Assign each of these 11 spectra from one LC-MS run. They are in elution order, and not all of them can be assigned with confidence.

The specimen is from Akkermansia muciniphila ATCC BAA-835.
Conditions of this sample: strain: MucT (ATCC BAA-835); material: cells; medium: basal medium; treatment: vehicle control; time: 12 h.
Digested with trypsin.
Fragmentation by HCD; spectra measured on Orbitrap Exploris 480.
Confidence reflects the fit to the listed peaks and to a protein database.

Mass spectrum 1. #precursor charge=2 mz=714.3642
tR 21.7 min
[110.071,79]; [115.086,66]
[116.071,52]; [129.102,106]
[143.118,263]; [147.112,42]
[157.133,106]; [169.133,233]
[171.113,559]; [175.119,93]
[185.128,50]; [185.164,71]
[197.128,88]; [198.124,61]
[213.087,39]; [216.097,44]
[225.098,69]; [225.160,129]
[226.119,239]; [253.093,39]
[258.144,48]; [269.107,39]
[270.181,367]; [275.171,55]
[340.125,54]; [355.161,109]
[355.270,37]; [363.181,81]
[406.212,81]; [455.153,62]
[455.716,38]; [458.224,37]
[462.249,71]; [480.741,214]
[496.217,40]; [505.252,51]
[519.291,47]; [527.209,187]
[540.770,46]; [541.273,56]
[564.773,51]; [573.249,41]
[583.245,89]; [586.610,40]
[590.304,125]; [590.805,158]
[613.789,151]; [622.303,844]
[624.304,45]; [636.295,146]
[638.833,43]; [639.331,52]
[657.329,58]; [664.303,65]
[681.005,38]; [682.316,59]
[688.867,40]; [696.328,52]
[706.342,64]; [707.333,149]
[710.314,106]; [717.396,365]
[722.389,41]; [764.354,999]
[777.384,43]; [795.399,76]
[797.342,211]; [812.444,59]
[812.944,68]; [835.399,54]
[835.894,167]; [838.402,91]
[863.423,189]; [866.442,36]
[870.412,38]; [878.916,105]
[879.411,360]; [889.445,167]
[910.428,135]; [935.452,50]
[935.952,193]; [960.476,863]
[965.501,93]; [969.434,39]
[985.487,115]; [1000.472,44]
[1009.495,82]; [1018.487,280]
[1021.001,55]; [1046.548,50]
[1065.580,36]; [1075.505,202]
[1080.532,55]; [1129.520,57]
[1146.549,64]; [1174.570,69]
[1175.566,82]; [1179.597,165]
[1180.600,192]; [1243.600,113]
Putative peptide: ALPQEGDPTLMQK
Probability: 99%
Theoretical neutral mass: 1426.7126 Da
Precursor error: +0.9 ppm
Protein's organism: Akkermansia muciniphila
Peak assignments:
129.10  y1-18
147.11  y1
157.13  a2
185.13  b2
258.14  y2-17
275.17  y2
355.16  internal PQE
406.21  y3
519.29  y4
527.21  internal PQEGD
564.77  y10-18(2+)
613.79  y11-17(2+)
622.30  y11(2+)
717.40  y6
889.45  y8
1000.47  y9-18
1018.49  y9
1129.52  y10-17
1146.55  y10
1243.60  y11

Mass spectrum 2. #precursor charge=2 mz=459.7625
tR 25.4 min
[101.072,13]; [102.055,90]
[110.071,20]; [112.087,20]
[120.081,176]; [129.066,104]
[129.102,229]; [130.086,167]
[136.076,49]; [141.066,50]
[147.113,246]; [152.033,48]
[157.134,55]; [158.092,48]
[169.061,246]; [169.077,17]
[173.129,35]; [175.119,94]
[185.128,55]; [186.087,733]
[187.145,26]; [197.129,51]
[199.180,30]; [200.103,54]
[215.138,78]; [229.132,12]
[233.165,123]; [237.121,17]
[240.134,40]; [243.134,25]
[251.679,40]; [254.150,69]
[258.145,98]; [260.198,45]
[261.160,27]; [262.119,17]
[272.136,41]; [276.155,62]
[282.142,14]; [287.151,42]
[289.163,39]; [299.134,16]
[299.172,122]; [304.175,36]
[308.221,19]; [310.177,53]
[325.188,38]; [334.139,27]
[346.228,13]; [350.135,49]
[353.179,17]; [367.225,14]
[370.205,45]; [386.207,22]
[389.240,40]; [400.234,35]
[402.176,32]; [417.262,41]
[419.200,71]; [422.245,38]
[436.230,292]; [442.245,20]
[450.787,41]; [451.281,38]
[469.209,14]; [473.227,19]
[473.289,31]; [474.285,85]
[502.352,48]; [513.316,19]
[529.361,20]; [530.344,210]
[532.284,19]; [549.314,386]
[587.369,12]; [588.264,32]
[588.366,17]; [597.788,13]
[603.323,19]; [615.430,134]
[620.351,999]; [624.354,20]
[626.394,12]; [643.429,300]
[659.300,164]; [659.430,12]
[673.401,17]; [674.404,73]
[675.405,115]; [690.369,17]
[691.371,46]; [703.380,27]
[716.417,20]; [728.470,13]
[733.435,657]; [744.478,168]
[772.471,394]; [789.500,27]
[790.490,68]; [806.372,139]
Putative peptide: GQIAIFNR
Probability: 99%
Theoretical neutral mass: 917.5083 Da
Precursor error: +2.3 ppm
Protein's organism: Akkermansia muciniphila
Peak assignments:
101.07  Q immonium
112.09  R-17 immonium
120.08  F immonium
157.13  internal IA-28
158.09  a2
169.06  b2-17
175.12  y1
185.13  internal IA
186.09  b2
233.17  internal IF-28
261.16  internal IF
262.12  internal FN
272.14  y2-17
282.14  b3-17
289.16  y2
299.17  b3
353.18  b4-17
367.23  y6(2+)
370.21  b4
419.20  y3-17
436.23  y3
532.28  y4-17
549.31  y4
603.32  y5-17
620.35  y5
733.44  y6

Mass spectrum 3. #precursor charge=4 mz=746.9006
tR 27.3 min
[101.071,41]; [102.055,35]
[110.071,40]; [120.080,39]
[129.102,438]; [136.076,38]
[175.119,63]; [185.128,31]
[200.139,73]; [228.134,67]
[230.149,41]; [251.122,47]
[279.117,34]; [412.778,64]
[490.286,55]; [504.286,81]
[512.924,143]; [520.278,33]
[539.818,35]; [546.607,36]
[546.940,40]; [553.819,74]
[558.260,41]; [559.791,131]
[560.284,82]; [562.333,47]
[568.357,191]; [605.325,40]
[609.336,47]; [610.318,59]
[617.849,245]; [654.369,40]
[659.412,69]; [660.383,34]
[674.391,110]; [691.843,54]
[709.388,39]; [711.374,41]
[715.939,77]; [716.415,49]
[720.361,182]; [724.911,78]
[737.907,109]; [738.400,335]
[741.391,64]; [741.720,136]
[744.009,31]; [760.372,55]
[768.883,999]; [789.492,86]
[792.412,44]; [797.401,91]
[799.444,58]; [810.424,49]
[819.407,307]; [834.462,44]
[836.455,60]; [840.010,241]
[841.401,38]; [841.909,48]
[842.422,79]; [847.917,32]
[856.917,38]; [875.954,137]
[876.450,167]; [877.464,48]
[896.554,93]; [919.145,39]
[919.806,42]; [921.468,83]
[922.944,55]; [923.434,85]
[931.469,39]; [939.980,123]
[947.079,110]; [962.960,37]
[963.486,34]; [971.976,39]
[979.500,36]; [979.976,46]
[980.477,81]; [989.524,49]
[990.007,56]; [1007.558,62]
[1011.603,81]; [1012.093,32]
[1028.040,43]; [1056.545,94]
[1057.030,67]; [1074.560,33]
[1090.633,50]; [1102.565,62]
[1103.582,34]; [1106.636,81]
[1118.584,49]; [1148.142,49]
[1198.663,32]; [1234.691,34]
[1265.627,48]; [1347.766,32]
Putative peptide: TKTLQHQGLVQITPGYTPPEFYPGRR
Probability: 99%
Theoretical neutral mass: 2983.5668 Da
Precursor error: +2.2 ppm
Protein's organism: Akkermansia muciniphila
Peak assignments:
101.07  Q immonium
102.06  E immonium
110.07  H immonium
120.08  F immonium
136.08  Y immonium
175.12  y1
200.14  internal VQ-28
228.13  internal VQ
230.15  b2
504.29  b9(2+)
512.92  y13(3+)
546.61  y14(3+)
546.94  y14(3+)+i
553.82  b10(2+)
559.79  y9(2+)
609.34  b11-17(2+)
610.32  y10(2+)
617.85  b11(2+)
674.39  b12(2+)
691.84  y11(2+)
709.39  b6
716.42  b13-17(2+)
720.36  y12(2+)
724.91  b13(2+)
760.37  y13-17(2+)
768.88  y13(2+)
819.41  y14(2+)
875.95  y15(2+)
876.45  y15(2+)+i
877.46  b8-17
919.15  y24(3+)
931.47  y16-17(2+)
939.98  y16(2+)
989.52  y17(2+)
1007.56  b9
1074.56  y19(2+)
1106.64  b10
1118.58  y9
1234.69  b11
1347.77  b12

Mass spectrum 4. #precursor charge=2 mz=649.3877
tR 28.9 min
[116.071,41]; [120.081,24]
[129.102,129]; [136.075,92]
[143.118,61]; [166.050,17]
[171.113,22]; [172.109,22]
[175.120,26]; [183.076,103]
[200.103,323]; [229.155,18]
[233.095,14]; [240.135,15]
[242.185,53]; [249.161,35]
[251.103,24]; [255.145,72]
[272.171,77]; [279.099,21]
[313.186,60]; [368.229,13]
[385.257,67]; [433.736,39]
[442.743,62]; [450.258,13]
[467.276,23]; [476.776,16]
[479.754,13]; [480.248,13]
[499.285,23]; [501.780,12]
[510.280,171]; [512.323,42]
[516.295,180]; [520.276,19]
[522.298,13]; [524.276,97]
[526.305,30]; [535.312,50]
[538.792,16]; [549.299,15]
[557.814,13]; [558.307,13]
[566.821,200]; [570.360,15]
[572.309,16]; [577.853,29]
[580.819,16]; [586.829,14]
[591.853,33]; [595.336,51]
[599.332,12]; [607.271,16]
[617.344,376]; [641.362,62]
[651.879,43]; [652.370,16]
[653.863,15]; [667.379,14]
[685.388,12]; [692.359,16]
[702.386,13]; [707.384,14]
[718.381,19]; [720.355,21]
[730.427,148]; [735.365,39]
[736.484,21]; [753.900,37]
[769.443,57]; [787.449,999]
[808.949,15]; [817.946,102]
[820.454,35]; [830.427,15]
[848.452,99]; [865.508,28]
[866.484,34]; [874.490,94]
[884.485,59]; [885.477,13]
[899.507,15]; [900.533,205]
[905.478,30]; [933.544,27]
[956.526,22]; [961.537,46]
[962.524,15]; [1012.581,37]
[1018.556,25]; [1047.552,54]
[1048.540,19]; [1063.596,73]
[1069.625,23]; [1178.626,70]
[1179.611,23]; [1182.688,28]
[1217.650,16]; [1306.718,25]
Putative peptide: GIFEGRPAKLLP
Probability: 90%
Theoretical neutral mass: 1296.7554 Da
Precursor error: +4.2 ppm
Protein's organism: Akkermansia muciniphila
Peak assignments:
116.07  y1
120.08  F immonium
143.12  a2
171.11  b2
229.16  y2
526.31  b10-18(2+)
535.31  b10(2+)
591.85  b11(2+)
956.53  b9
1069.63  b10
1182.69  b11
Further peaks fit a co-eluting peptide: AQLKAEKDYIGLTMLPR [z=3] - y1 175.12, b2 200.10, y2 272.17, b3 313.19, y3 385.26, b5 512.32, y4 516.30, y5 617.34, b6 641.36, y6 730.43, y7 787.45, b8 884.49, y8 900.53, b9 1047.55, y9 1063.60, y10 1178.63, b11 1217.65, y11 1306.72

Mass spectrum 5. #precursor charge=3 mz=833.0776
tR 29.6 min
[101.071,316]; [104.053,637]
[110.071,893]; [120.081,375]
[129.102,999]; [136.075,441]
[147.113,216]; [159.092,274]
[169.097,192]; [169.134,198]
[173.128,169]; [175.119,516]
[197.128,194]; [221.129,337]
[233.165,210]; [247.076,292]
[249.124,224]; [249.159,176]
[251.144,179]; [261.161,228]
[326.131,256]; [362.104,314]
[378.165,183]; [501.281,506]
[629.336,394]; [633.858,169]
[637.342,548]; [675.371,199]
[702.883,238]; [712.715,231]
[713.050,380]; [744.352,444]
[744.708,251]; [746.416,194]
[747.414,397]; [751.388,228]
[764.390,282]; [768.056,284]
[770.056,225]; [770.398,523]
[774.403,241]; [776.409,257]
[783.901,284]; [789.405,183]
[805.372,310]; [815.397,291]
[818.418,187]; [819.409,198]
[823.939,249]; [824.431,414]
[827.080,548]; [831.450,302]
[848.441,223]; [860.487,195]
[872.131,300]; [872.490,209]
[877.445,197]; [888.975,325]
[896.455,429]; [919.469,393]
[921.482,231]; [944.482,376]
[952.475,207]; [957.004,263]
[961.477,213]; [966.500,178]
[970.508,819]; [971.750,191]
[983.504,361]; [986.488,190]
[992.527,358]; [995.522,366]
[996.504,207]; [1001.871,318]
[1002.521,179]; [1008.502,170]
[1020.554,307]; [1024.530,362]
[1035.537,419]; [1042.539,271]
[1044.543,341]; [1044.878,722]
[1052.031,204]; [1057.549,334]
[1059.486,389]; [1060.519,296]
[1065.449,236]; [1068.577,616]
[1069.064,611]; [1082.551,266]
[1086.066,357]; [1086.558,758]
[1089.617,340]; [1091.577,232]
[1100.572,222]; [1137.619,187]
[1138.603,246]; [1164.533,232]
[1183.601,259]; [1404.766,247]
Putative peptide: MDDPVYDYELAKLAVHPHAQGK
Probability: 90%
Theoretical neutral mass: 2496.2107 Da
Precursor error: +0.1 ppm
Protein's organism: Akkermansia muciniphila
Peak assignments:
101.07  Q immonium
104.05  M immonium
110.07  H immonium
129.10  y1-18
136.08  Y immonium
147.11  y1
247.08  b2
362.10  b3
378.17  internal VYD
637.34  y6
712.72  y19(3+)
713.05  y19(3+)+i
774.40  y7
789.41  y21(3+)
827.08  p-18(3+)
888.98  y16(2+)
970.51  y17(2+)
1068.58  y19(2+)
1183.60  y21(2+)

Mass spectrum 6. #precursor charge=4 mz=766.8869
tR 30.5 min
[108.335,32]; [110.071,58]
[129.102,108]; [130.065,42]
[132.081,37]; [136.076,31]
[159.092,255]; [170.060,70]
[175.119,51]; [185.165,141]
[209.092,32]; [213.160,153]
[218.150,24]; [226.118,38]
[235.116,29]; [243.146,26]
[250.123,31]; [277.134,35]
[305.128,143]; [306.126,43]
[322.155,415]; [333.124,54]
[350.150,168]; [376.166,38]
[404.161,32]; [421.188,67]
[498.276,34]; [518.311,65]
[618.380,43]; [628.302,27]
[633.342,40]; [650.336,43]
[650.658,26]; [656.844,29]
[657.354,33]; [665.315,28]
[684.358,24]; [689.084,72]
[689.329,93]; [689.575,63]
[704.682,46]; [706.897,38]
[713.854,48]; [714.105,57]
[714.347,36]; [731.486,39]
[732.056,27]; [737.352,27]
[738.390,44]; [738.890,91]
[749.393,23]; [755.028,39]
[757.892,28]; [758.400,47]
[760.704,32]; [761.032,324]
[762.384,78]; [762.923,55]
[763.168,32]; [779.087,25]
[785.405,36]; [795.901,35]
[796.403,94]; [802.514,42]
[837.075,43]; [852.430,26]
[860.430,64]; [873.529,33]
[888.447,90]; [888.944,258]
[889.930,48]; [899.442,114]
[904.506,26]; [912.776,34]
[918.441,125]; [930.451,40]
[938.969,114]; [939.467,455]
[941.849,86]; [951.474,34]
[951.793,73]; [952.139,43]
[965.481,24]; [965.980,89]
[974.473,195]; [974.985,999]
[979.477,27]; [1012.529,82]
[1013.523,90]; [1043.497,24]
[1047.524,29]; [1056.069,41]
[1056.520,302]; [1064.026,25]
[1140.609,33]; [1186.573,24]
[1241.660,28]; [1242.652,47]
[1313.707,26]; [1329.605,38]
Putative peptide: VIVPFHNMGGGTKFHISDDGGLTWHVSR
Probability: 90%
Theoretical neutral mass: 3063.5137 Da
Precursor error: +1.5 ppm
Protein's organism: Akkermansia muciniphila
Peak assignments:
110.07  H immonium
159.09  W immonium
175.12  y1
185.17  a2
213.16  b2
498.28  y4
665.32  y12(2+)
684.36  y5
689.08  y25(4+)
689.33  y25(4+)+i
689.58  y25(4+)+2i
760.70  b22(3+)
762.38  p-18(4+)
785.41  y6
837.08  y23(3+)
918.44  y25(3+)
951.47  y26(3+)
1012.53  y9
1013.52  y9+i
1064.03  y20(2+)
1186.57  y22(2+)
1329.61  y12
Further peaks fit a co-eluting peptide: WYATGQDYATKLHEDLVMR [z=3] - b2 350.15, b3 421.19, y4 518.31, y5 633.34, y7 899.44

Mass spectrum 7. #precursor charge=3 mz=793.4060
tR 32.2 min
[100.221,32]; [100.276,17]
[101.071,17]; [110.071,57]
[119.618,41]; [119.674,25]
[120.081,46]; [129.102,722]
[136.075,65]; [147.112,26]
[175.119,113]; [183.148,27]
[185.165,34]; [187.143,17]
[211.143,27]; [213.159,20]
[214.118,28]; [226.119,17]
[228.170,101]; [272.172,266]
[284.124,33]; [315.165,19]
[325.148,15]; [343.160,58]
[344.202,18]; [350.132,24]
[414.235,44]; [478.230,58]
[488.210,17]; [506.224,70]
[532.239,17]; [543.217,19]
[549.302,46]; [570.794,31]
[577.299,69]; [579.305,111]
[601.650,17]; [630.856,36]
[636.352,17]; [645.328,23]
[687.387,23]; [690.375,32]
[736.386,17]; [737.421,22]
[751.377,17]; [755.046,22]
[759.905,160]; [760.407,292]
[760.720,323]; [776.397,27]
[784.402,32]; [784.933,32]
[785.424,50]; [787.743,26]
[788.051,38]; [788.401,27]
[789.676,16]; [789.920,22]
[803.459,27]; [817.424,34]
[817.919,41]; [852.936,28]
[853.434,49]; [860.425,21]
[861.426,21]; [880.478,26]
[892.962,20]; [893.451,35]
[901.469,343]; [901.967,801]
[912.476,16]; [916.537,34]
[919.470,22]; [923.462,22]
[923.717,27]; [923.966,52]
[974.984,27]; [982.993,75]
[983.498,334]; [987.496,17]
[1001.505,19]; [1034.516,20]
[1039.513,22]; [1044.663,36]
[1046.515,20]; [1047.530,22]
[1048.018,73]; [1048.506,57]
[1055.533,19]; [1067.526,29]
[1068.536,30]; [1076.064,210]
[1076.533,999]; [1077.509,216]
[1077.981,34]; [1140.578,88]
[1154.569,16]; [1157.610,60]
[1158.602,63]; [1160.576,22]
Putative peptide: VKGEYPADTFLPPFENRLER
Probability: 90%
Theoretical neutral mass: 2377.2066 Da
Precursor error: -4.4 ppm
Protein's organism: Akkermansia muciniphila
Peak assignments:
120.08  F immonium
136.08  Y immonium
175.12  y1
211.14  b2-17
228.17  b2
284.12  internal PAD
315.17  internal KGE
344.20  y5(2+)
414.24  b4
478.23  internal KGEY
532.24  internal PADTF
549.30  a5
570.79  y9-17(2+)
577.30  b5
579.31  y9(2+)
645.33  internal PADTFL
687.39  y5
759.91  y12(2+)
760.41  y12(2+)+i
787.74  p-17(3+)
817.42  y13(2+)
817.92  y13(2+)+i
852.94  y14(2+)
853.43  y14(2+)+i
860.43  b8
861.43  b8+i
892.96  y15-17(2+)
901.47  y15(2+)
982.99  y16(2+)
1047.53  y17(2+)
1067.53  y18-17(2+)
1140.58  y9-17
1157.61  y9

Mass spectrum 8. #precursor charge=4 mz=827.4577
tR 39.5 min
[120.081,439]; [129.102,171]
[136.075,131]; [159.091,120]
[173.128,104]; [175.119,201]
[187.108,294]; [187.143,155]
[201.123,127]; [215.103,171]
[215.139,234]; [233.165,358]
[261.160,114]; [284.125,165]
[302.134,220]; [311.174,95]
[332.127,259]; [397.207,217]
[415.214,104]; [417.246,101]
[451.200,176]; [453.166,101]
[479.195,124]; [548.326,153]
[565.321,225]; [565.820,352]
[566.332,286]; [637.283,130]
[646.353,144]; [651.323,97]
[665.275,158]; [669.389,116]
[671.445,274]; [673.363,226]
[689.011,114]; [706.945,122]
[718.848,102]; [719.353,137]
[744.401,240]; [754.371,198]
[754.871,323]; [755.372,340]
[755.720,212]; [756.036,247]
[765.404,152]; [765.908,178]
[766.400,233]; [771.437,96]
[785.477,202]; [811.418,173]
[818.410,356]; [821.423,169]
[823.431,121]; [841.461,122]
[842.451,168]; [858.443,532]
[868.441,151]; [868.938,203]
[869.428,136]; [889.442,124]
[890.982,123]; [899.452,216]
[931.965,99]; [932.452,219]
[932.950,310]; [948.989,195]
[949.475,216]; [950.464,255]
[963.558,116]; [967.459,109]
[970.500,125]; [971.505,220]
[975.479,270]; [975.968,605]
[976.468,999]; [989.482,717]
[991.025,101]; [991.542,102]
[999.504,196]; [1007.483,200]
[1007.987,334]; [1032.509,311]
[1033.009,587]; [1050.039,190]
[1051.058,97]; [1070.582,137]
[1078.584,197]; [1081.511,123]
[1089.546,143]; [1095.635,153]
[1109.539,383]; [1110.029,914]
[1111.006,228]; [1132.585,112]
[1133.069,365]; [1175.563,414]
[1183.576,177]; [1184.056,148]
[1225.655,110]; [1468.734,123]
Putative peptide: ITISKELPVNLTTVDLTGDAFDYEPVTVKK
Probability: 90%
Theoretical neutral mass: 3305.7646 Da
Precursor error: +11.2 ppm
Protein's organism: Akkermansia muciniphila
Peak assignments:
120.08  F immonium
129.10  y1-18
136.08  Y immonium
187.14  a2
215.14  b2
548.33  b10(2+)
671.45  y6
785.48  b7
899.45  y16(2+)
948.99  y17(2+)
963.56  y8
999.50  y18(2+)
1050.04  y19(2+)
1078.58  y9
1095.64  b10
1225.66  y10
1468.73  y13

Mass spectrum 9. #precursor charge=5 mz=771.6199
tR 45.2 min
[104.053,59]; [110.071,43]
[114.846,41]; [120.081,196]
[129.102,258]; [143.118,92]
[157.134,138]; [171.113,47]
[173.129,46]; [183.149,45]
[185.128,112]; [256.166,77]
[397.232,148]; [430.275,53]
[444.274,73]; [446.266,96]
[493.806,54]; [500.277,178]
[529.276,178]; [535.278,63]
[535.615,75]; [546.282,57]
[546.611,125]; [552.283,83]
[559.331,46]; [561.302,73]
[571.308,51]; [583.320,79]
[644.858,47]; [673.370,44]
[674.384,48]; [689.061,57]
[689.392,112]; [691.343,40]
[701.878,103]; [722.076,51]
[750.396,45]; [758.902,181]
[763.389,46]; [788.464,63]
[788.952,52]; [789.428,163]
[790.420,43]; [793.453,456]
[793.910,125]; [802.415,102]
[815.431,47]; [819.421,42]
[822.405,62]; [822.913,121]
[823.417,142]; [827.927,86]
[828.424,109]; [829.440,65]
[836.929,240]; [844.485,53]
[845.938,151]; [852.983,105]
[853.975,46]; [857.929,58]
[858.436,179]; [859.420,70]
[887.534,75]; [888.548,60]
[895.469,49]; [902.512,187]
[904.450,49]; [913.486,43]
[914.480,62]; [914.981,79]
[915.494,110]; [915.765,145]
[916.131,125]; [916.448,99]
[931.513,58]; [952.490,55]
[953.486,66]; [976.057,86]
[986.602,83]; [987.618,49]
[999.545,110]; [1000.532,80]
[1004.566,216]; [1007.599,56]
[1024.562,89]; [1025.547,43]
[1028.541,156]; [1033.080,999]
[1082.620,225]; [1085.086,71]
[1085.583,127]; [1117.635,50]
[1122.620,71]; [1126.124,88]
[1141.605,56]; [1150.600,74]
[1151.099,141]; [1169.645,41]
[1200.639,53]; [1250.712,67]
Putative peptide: GLKFDKVVVMGNGGNSSVGGFVQNLVKDTLPLHELGK
Probability: 99%
Theoretical neutral mass: 3853.0560 Da
Precursor error: +1.8 ppm
Protein's organism: Akkermansia muciniphila
Peak assignments:
104.05  M immonium
110.07  H immonium
120.08  F immonium
129.10  y1-18
143.12  a2
171.11  b2
397.23  y7(2+)
444.27  b8(2+)
446.27  y4
493.81  b9(2+)
535.28  b16(3+)
535.62  b16(3+)+i
559.33  b10(2+)
561.30  b5
583.32  y5
644.86  b12(2+)
673.37  b13(2+)
689.06  y19(3+)
689.39  b6
701.88  b14(2+)
722.08  y20(3+)
750.40  b15-17(2+)
758.90  b15(2+)
788.46  b7
788.95  y14(2+)
793.45  y7
793.91  b16-17(2+)
802.42  b16(2+)
836.93  b17-18(2+)
844.49  y15-17(2+)
845.94  b17(2+)
852.98  y15(2+)
887.53  b8
895.47  b18(2+)
902.51  y16(2+)
914.98  b19-18(2+)
952.49  b20(2+)
976.06  y17(2+)
986.60  b9
1004.57  y18(2+)
1007.60  y9
1024.56  y19-17(2+)
1033.08  y19(2+)
1082.62  y20(2+)
1117.64  b10
1122.62  y10
1126.12  y21(2+)
1169.65  y22(2+)
1250.71  y11

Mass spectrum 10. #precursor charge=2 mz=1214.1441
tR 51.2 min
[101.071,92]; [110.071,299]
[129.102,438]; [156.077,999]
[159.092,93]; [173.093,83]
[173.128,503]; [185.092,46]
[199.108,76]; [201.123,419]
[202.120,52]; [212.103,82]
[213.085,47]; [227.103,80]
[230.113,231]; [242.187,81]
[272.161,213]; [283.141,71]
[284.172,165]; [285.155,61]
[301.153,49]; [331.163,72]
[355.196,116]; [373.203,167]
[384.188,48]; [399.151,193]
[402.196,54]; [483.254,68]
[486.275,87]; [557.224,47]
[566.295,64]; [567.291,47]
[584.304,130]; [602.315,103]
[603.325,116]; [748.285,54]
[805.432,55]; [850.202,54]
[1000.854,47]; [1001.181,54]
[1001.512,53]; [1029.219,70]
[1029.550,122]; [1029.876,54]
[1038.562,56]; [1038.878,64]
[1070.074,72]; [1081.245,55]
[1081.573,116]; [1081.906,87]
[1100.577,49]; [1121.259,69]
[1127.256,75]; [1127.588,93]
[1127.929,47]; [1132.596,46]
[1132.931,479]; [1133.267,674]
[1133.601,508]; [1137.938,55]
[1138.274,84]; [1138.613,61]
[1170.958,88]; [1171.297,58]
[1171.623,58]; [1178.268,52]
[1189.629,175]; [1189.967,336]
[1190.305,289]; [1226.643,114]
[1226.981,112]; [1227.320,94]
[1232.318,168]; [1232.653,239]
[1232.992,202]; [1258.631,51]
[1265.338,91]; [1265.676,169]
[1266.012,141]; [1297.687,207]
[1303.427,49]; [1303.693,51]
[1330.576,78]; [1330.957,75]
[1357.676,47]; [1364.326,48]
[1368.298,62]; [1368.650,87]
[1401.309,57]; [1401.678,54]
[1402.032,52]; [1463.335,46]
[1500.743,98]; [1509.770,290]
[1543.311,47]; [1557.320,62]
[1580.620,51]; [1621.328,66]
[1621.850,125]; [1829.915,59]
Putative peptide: AIGMLIGYVPDPNEIIQPIMSR
Probability: 60%
Peak assignments:
101.07  Q immonium
486.28  b5
603.33  y5
1297.69  y11
1509.77  y13

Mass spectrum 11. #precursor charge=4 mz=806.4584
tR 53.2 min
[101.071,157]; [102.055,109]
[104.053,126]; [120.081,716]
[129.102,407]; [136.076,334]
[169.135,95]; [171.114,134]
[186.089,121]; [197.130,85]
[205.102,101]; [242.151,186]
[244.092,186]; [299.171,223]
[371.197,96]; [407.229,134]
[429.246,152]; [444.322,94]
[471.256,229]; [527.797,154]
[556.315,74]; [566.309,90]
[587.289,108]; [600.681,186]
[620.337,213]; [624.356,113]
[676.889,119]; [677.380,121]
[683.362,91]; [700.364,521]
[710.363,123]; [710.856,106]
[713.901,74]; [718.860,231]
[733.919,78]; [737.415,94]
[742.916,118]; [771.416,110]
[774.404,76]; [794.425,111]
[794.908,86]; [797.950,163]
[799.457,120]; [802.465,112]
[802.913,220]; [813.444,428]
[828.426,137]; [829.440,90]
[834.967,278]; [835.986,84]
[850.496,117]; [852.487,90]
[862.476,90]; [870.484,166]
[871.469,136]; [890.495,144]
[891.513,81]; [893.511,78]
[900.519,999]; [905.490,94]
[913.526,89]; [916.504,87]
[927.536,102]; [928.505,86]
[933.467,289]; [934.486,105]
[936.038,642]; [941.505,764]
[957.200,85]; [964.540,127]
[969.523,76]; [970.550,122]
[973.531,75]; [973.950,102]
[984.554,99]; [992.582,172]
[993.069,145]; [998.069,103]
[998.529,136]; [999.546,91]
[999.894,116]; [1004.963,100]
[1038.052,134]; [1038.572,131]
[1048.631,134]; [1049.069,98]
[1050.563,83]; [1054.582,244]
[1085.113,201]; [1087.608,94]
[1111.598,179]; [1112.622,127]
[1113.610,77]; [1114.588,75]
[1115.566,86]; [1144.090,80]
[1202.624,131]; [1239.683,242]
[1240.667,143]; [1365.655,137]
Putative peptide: TREEALLQLGQIAPVEQNALAEYLKKLAL
Probability: 90%
Theoretical neutral mass: 3221.8024 Da
Precursor error: +0.7 ppm
Protein's organism: Akkermansia muciniphila
Peak assignments:
101.07  Q immonium
102.06  E immonium
136.08  Y immonium
169.14  internal PV-28
171.11  internal LG
186.09  internal GQ
197.13  internal PV
242.15  internal LQ
299.17  internal QLG
407.23  b7(2+)
444.32  y4
471.26  b8(2+)
527.80  b9(2+)
556.32  b10(2+)
587.29  b5
600.68  y16(3+)
620.34  b11(2+)
624.36  y17(3+)
676.89  b12(2+)
700.36  b6
802.47  y14(2+)
813.44  b7
891.51  y16-18(2+)
900.52  y16(2+)
927.54  y17-17(2+)
936.04  y17(2+)
941.51  b8
992.58  y18(2+)
1048.63  y9
1054.58  b9
1085.11  y20(2+)
1111.60  b10
1114.59  b21-18(2+)
1239.68  b11